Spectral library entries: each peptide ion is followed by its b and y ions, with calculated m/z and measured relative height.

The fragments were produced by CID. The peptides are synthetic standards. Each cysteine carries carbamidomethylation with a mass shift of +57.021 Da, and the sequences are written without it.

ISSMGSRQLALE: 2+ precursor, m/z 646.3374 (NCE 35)
201.123 12 b2
261.145 268 y2
288.155 26 b3
332.182 67 y3
360.179 4 b7²⁺
365.216 1 y6²⁺
419.196 30 b4
424.208 14 b8²⁺
437.243 5 y8²⁺
445.266 35 y4
476.217 19 b5
480.750 30 b9²⁺
502.763 75 y9²⁺
516.269 741 b10²⁺
546.279 176 y10²⁺
572.811 999 b11²⁺
589.795 78 y11²⁺
719.350 47 b7
729.425 46 y6
816.457 51 y7
847.409 91 b8
873.479 290 y8
960.493 340 b9
1004.519 43 y9
1031.530 734 b10
1091.551 54 y10
1144.614 99 b11
1178.583 24 y11

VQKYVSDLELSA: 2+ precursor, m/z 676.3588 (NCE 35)
228.134 115 b2
290.171 113 y3
353.200 1 b6²⁺
356.229 118 b3
410.714 5 b7²⁺
419.214 101 y4
467.256 21 b8²⁺
519.293 122 b4
531.777 192 b9²⁺
532.298 126 y5
562.795 7 y10²⁺
588.319 626 b10²⁺
618.361 999 b5
626.825 30 y11²⁺
631.835 659 b11²⁺
647.325 48 y6
705.393 175 b6
734.357 351 y7
820.420 222 b7
833.425 67 y8
933.504 289 b8
996.488 139 y9
1062.547 466 b9
1124.583 252 y10
1175.631 387 b10
1252.642 2 y11
1262.663 2 b11

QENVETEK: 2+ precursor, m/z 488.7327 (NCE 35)
147.113 16 y1
258.108 37 b2
276.155 15 y2
303.161 10 y5²⁺
360.182 53 y6²⁺
377.203 88 y3
471.220 999 b4
506.246 525 y4
605.314 44 y5
701.310 18 b6
719.357 54 y6
830.353 26 b7
848.400 26 y7

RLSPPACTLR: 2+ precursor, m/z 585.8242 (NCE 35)
175.119 257 y1
270.192 177 b2
276.169 124 b5²⁺
288.203 117 y2
311.687 60 b6²⁺
357.224 411 b3
359.189 47 y6²⁺
389.251 92 y3
391.703 34 b7²⁺
407.716 395 y7²⁺
442.226 112 b8²⁺
451.232 20 y8²⁺
454.277 79 b4
498.768 58 b9²⁺
507.774 47 y9²⁺
549.281 321 y4
551.330 65 b5
620.318 58 y5
622.367 488 b6
717.371 258 y6
782.398 339 b7
814.424 914 y7
883.445 573 b8
901.456 839 y8
996.530 736 b9
1014.540 999 y9

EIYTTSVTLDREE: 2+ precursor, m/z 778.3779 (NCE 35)
243.134 29 b2
277.103 30 y2
406.197 30 b3
431.219 1 y7²⁺
433.204 172 y3
507.245 40 b4
525.259 11 y9²⁺
548.231 618 y4
575.783 41 y10²⁺
608.293 54 b5
640.330 43 b11²⁺
657.315 219 y11²⁺
661.315 408 y5
695.325 120 b6
704.851 208 b12²⁺
713.857 41 y12²⁺
762.363 999 y6
794.393 35 b7
861.431 301 y7
895.441 71 b8
948.463 544 y8
1008.525 55 b9
1049.511 297 y9
1123.552 63 b10
1150.559 266 y10
1279.653 203 b11
1313.622 178 y11
1408.695 31 b12
1426.706 1 y12

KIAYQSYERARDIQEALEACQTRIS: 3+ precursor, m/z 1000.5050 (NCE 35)
313.223 5 b3
346.192 2 b6²⁺
375.235 5 y3
418.208 1 y7²⁺
476.283 15 y4
476.287 15 b4
492.245 3 b8²⁺
539.271 4 y9²⁺
570.296 4 b9²⁺
604.341 17 y5
604.345 17 b5
639.311 4 y11²⁺
683.865 79 b11²⁺
691.377 13 b6
703.341 15 y12²⁺
741.378 999 b12²⁺
759.883 7 y13²⁺
764.372 41 y6
797.920 19 b13²⁺
817.396 18 y14²⁺
835.409 175 y7
854.441 16 b7
861.950 40 b14²⁺
895.447 32 y15²⁺
926.471 210 b15²⁺
930.965 46 y16²⁺
961.990 58 b16²⁺
964.452 106 y8
983.483 112 b8
1009.016 13 y17²⁺
1073.537 12 y18²⁺
1077.536 50 y9
1083.053 245 b18²⁺
1118.572 54 b19²⁺
1139.584 21 b9
1148.573 132 y10
1198.585 36 y20²⁺
1198.587 36 b20²⁺
1210.621 16 b10
1262.614 73 y21²⁺
1262.616 73 b21²⁺
1277.615 41 y11
1313.140 16 b22²⁺
1366.723 5 b11
1379.664 26 y23²⁺
1405.674 21 y12
1436.206 2 y24²⁺
1447.733 2 b24²⁺
1481.750 4 b12
1518.758 256 y13
1594.834 5 b13
1633.785 22 y14
1722.892 1 b14
1860.923 1 y16

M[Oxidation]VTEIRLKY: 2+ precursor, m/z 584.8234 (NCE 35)
182.081 43 y1
247.111 423 b2
290.184 4 y4²⁺
310.176 81 y2
346.726 10 y5²⁺
348.159 147 b3
373.697 15 b6²⁺
411.248 16 y6²⁺
423.260 96 y3
430.239 234 b7²⁺
477.201 168 b4
494.286 999 b8²⁺
511.306 194 y8²⁺
579.361 164 y4
590.285 19 b5
692.445 353 y5
746.387 182 b6
821.488 259 y6
859.471 389 b7
922.536 938 y7
987.566 106 b8
1021.604 27 y8

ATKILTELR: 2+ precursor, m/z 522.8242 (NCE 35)
173.092 7 b2
175.119 100 y1
207.639 1 b4²⁺
288.203 80 y2
301.187 110 b3
316.192 1 y5²⁺
372.734 6 y6²⁺
414.271 195 b4
417.246 999 y3
436.782 317 y7²⁺
487.306 189 y8²⁺
518.293 65 y4
527.355 7 b5
628.403 367 b6
631.377 420 y5
744.461 562 y6
757.445 29 b7
870.529 97 b8
872.556 27 y7
973.604 1 y8

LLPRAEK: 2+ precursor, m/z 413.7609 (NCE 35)
147.113 256 y1
227.175 46 b2
252.150 12 y4²⁺
276.155 32 y2
276.187 32 b5²⁺
300.677 152 y5²⁺
324.228 73 b3
347.193 17 y3
357.219 148 y6²⁺
480.329 132 b4
503.294 42 y4
551.366 36 b5
600.346 86 y5
680.409 999 b6
713.430 27 y6

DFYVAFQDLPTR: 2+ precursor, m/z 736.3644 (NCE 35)
263.103 106 b2
276.167 13 y2
365.198 6 y6²⁺
373.219 519 y3
426.166 437 b3
474.251 59 y8²⁺
486.303 182 y4
525.234 349 b4
596.271 395 b5
601.330 237 y5
605.317 314 y10²⁺
678.851 86 y11²⁺
729.389 174 y6
743.340 120 b6
871.398 96 b7
876.457 484 y7
947.495 999 y8
986.425 192 b8
1046.563 316 y9
1099.510 740 b9
1196.562 13 b10
1209.626 67 y10
1297.610 39 b11

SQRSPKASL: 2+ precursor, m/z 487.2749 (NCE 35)
216.098 47 b2
219.134 144 y2
230.119 7 b4²⁺
258.163 6 y5²⁺
278.646 16 b5²⁺
290.171 53 y3
342.693 290 b6²⁺
372.199 109 b3
378.212 999 b7²⁺
379.730 33 y7²⁺
418.266 25 y4
421.728 839 b8²⁺
443.759 56 y8²⁺
459.231 218 b4
515.319 77 y5
556.284 12 b5
602.351 55 y6
684.379 424 b6
755.416 214 b7
758.452 48 y7
842.448 11 b8

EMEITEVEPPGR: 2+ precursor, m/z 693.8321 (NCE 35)
232.140 2 y2
261.090 10 b2
329.193 13 y3
390.133 42 b3
392.203 4 y7²⁺
426.246 999 y4
499.269 10 y9²⁺
503.217 47 b4
555.289 308 y5
563.791 29 y10²⁺
604.265 47 b5
629.311 33 y11²⁺
654.357 177 y6
733.307 71 b6
783.400 107 y7
832.376 154 b7
884.447 205 y8
961.418 532 b8
997.531 48 y9
1058.471 16 b9
1126.574 26 y10
1155.524 3 b10
1212.545 13 b11
1257.614 8 y11

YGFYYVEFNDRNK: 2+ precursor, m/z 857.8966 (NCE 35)
261.156 14 y2
368.160 225 b3
397.201 7 y6²⁺
417.257 319 y3
461.723 15 y7²⁺
511.257 45 y8²⁺
531.224 156 b4
532.284 106 y4
592.788 89 y9²⁺
646.327 245 y5
674.320 386 y10²⁺
694.287 132 b5
727.822 16 b11²⁺
747.854 402 y11²⁺
776.365 367 y12²⁺
784.844 42 b12²⁺
793.356 772 b6
793.395 772 y6
922.398 999 b7
922.438 999 y7
1021.506 852 y8
1069.467 45 b8
1183.510 18 b9
1184.569 673 y9
1298.536 150 b10
1347.633 130 y10
1454.638 64 b11
1494.701 8 y11
1551.723 13 y12
1568.680 54 b12

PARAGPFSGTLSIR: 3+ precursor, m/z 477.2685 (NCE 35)
169.097 3 b2
175.119 13 y1
188.121 1 y3²⁺
198.621 1 b4²⁺
227.132 13 b5²⁺
244.663 12 y4²⁺
275.658 32 b6²⁺
288.203 23 y2
295.187 15 y5²⁺
323.698 6 y6²⁺
325.198 17 b3
349.193 127 b7²⁺
367.214 11 y7²⁺
375.235 198 y3
392.709 138 b8²⁺
396.235 5 b4
421.219 60 b9²⁺
453.257 28 b5
471.743 999 b10²⁺
488.319 149 y4
489.274 39 y9²⁺
528.285 53 b11²⁺
550.310 3 b6
553.304 4 y11²⁺
571.801 17 b12²⁺
589.367 85 y5
628.343 32 b13²⁺
631.354 26 y12²⁺
646.388 133 y6
666.873 18 y13²⁺
697.378 90 b7
733.420 82 y7
784.410 27 b8
841.432 18 b9
880.489 7 y8
942.479 10 b10
977.541 1 y9
1034.563 1 y10
1055.563 1 b11
1142.595 1 b12